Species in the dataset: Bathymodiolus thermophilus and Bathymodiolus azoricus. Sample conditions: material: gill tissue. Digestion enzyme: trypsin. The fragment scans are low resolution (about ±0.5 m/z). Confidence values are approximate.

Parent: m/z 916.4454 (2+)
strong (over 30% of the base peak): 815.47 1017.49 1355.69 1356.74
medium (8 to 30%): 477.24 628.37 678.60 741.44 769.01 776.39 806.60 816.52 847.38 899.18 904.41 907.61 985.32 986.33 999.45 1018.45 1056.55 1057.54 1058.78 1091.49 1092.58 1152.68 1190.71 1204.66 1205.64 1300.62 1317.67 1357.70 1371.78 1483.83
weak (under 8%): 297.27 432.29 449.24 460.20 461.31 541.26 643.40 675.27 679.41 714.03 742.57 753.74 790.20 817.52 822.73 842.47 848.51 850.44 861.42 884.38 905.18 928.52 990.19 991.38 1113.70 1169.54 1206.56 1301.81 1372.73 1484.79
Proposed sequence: AEADKIITEADVDNAEK
Match confidence: 90%
Modified residues: none
Molecular formula: C76H126N20O32
Calculated mass: 1830.8847 Da
Intensity explained: 17%
Backbone bonds with an ion: 8 of 16
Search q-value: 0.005
Neutral mass: 1830.876 Da
Order not fixed by the main ion series: A1-K5, V12-D13, N14-K17
Annotation:
b6	628.37
y6	675.27
b7	741.44
y7	790.20
b8	842.47
y8	861.42
precursor-H2O^2	907.61
y10	1091.49
y10+i	1092.58
y11	1204.66
y11+i	1205.64
y12-NH3	1300.62
y12-NH3+i	1301.81
y12	1317.67
b13	1371.78
b13+i	1372.73